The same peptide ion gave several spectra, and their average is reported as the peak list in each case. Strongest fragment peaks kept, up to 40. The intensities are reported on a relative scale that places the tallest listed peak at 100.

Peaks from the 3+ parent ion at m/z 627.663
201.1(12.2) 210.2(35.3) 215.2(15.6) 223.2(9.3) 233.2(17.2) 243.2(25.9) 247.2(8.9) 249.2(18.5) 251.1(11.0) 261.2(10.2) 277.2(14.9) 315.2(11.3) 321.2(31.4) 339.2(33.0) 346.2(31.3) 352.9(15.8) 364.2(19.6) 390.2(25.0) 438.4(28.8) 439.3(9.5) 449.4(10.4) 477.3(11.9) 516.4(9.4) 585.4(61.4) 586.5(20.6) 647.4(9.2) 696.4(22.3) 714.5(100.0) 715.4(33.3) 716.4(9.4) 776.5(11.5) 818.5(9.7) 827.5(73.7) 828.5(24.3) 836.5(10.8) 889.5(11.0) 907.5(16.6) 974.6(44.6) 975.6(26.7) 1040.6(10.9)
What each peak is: {"y7": 827.5, "y8": 974.6, "b2": 201.1, "b3": 364.2, "b4": 477.3, "b8 2+": 390.2, "b9": 836.5, "b10": 907.5, "y3-H2O": 315.2, "b3-H2O": 346.2, "b6-H2O": 647.4, "b9-H2O": 818.5, "b10-H2O": 889.5, "y7 isotope": 828.5, "y8 isotope": 975.6}
Best match: ISYISTGGGAFL(+6)EFVEGK (90%)
Elemental formula: C81[13C]6H131N19O27
Calculated monoisotopic mass: 1879.9663 Da
Intensity explained: 37%
Bond coverage: 7 of 17
Protein match: Phosphoglycerate kinase (pgk, P0A799)
Residues the ladder does not order: I1-S2, S5-G8, L12-K18

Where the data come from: Sample source (organism): Escherichia coli. The fragmentation method was HCD. MS2 resolution: low (0.5 m/z tolerance).